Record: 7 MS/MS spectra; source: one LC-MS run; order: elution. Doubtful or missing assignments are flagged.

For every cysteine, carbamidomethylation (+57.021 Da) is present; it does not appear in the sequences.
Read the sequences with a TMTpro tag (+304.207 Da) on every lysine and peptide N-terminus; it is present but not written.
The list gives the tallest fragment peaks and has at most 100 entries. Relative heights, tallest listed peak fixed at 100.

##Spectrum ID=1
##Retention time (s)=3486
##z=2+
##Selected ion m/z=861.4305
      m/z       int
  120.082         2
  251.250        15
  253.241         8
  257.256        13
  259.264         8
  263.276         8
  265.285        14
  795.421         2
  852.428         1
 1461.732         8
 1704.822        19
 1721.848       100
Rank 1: GQTGFPSRGPGDGAN (60%)
Ion assignments:
* 120.082 = imm(F)
* 795.421 = b5
* 852.428 = parent-H2O^2
* 1461.732 = b12
* 1721.848 = parent

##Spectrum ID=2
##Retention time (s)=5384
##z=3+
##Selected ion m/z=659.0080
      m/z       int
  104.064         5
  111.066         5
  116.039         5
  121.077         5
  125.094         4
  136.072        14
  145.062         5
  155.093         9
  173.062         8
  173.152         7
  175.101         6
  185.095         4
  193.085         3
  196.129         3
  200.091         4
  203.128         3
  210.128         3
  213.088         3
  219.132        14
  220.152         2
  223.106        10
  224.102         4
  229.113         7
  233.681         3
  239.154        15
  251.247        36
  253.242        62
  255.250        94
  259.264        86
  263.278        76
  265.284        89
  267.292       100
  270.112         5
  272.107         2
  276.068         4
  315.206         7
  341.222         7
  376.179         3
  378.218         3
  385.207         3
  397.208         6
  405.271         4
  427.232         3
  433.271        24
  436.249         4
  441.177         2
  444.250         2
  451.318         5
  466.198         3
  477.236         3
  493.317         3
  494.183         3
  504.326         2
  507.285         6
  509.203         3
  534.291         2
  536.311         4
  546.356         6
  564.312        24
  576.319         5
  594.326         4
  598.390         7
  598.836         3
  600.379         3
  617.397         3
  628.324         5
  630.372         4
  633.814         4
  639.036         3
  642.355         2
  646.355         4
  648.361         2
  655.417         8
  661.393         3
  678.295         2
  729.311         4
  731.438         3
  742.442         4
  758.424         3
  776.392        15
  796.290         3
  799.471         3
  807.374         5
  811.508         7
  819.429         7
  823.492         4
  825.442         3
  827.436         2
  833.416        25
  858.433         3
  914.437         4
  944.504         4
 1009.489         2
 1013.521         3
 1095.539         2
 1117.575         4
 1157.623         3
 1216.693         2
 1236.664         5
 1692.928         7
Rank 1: QMPDGPTSDSGFK (90%)
Ion assignments:
* 405.271 = a1
* 433.271 = b1
* 451.318 = y1
* 536.311 = a2
* 564.312 = b2
* 598.390 = y2
* 655.417 = y3
* 742.442 = y4
* 776.392 = b4
* 833.416 = b5
* 944.504 = y6
* 1013.521 = b7-H2O

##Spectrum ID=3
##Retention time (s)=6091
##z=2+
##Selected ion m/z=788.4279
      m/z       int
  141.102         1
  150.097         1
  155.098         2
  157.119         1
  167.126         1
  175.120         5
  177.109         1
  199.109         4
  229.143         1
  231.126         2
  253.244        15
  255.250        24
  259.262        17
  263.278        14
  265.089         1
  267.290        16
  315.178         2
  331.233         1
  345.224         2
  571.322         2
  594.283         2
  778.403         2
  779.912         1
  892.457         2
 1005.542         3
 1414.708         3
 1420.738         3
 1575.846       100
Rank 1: CEALNLPEVAR (90%)
Ion assignments:
* 175.120 = y1
* 345.224 = y3
* 571.322 = y5
* 594.283 = b2
* 778.403 = b4
* 779.912 = parent-NH3^2
* 892.457 = b5
* 1005.542 = b6
* 1575.846 = parent

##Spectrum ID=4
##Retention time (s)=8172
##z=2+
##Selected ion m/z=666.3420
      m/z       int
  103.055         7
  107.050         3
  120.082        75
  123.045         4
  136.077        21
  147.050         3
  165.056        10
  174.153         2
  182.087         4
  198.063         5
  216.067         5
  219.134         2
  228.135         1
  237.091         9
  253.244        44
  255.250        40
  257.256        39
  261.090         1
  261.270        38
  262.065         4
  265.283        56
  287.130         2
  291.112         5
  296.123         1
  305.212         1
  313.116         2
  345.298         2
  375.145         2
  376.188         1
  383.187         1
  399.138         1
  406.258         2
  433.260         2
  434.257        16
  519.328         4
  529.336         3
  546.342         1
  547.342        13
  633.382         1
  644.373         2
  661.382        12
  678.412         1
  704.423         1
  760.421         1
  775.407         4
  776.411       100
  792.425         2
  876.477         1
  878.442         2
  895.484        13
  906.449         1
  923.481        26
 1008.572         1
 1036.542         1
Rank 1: ELNDFINY (95%)
Ion assignments:
* 120.082 = imm(F)
* 136.077 = imm(Y)
* 228.135 = internal LN
* 296.123 = y2
* 305.212 = intact tag
* 376.188 = internal DFI
* 406.258 = a1
* 434.257 = b1
* 529.336 = b2-H2O
* 547.342 = b2
* 633.382 = a3
* 661.382 = b3
* 776.411 = b4
* 895.484 = a5
* 906.449 = b5-NH3
* 923.481 = b5

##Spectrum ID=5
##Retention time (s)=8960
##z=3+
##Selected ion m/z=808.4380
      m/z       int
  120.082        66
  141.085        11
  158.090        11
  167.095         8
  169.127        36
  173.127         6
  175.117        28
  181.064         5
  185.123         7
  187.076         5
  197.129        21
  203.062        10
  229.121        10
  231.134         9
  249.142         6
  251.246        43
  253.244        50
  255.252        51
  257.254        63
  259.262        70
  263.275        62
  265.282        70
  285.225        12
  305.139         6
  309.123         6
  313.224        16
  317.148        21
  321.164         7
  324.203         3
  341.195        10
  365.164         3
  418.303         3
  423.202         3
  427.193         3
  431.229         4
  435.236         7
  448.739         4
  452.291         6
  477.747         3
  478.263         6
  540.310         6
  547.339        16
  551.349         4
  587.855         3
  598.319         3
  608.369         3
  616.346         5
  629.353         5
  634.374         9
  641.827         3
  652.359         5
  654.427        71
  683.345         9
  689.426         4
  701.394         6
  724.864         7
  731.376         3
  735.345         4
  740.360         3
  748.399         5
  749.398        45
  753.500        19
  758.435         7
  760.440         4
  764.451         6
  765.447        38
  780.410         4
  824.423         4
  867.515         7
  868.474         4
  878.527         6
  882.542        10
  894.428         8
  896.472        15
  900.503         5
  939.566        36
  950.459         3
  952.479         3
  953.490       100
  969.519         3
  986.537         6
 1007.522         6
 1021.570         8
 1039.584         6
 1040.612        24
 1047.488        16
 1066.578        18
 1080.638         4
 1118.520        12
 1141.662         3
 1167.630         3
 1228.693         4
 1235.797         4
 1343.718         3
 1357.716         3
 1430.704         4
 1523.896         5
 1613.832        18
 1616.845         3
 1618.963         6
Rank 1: ELSDFGLESTTGEVPVVAIR (98%)
Ion assignments:
* 120.082 = imm(F)
* 158.090 = y1-NH3
* 175.117 = y1
* 547.339 = b2
* 634.374 = b3
* 654.427 = y6
* 749.398 = b4
* 753.500 = y7
* 868.474 = a5
* 882.542 = y8
* 896.472 = b5
* 939.566 = y9
* 953.490 = b6
* 986.537 = y19-H2O^2
* 1040.612 = y10
* 1066.578 = b7
* 1141.662 = y11
* 1228.693 = y12
* 1357.716 = y13

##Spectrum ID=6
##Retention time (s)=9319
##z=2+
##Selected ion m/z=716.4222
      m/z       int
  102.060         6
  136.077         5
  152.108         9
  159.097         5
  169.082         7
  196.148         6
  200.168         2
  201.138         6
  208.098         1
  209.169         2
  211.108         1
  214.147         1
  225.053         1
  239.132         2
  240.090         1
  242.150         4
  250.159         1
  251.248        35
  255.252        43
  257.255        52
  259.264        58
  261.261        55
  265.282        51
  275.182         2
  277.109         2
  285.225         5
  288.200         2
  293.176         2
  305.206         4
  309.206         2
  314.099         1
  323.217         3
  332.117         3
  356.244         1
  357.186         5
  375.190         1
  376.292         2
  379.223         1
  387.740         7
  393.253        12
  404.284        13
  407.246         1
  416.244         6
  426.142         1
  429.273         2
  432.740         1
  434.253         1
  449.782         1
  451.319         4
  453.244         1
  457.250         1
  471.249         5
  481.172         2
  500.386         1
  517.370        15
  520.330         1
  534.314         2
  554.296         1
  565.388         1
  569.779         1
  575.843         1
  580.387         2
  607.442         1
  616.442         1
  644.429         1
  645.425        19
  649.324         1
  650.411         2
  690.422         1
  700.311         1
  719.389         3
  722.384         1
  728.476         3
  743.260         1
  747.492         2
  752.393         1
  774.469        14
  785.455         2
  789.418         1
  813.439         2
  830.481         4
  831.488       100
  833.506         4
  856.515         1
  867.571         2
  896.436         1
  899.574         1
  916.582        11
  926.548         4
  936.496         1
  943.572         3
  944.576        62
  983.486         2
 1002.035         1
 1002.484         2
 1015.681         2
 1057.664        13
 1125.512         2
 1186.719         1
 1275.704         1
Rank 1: VLQEGLLQLD (99%)
Ion assignments:
* 375.190 = y3
* 376.292 = a1
* 404.284 = b1
* 471.249 = y4-NH3
* 517.370 = b2
* 645.425 = b3
* 774.469 = b4
* 831.488 = b5
* 916.582 = a6
* 926.548 = b6-H2O
* 944.576 = b6
* 1057.664 = b7

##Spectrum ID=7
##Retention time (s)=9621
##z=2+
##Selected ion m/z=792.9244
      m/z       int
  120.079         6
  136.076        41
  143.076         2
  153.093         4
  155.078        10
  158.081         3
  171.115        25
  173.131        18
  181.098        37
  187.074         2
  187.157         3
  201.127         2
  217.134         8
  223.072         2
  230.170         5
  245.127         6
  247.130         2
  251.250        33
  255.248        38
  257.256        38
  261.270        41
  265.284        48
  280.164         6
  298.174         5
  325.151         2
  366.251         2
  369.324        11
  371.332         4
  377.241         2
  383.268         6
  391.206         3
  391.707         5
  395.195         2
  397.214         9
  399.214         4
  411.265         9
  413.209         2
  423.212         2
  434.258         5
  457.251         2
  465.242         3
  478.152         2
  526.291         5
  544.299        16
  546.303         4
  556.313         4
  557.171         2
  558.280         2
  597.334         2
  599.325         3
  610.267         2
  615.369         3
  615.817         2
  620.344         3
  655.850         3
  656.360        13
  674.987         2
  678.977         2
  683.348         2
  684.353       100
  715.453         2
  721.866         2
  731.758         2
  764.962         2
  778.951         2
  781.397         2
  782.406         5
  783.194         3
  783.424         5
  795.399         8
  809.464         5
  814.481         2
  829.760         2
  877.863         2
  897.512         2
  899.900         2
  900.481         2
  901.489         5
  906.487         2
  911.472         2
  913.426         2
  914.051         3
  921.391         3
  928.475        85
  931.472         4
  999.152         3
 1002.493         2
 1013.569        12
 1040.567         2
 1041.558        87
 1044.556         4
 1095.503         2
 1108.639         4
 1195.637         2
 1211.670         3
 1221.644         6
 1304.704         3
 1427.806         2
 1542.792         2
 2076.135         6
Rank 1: ESYPFLPTVID (98%)
Ion assignments:
* 120.079 = imm(F)
* 136.076 = imm(Y)
* 217.134 = internal PF-CO
* 245.127 = internal PF
* 247.130 = y2
* 280.164 = internal PTV-H2O
* 298.174 = internal PTV
* 434.258 = b1
* 526.291 = y5-H2O
* 544.299 = y5
* 556.313 = internal PFLPT
* 656.360 = a3
* 684.353 = b3
* 900.481 = a5
* 928.475 = b5
* 1013.569 = a6
* 1041.558 = b6
* 1221.644 = b8-H2O

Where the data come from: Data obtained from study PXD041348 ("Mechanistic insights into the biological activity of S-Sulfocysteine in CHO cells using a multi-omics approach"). Source species: Cricetulus griseus. Experimental condition: run type: fraction series; strain: CHO-K1 GS; material: cells; extract: tryptic peptides, high pH reversed-phase fraction; fraction: fraction 2. The peptides result from digestion with trypsin. Tandem mass spectra were obtained on timsTOF Pro.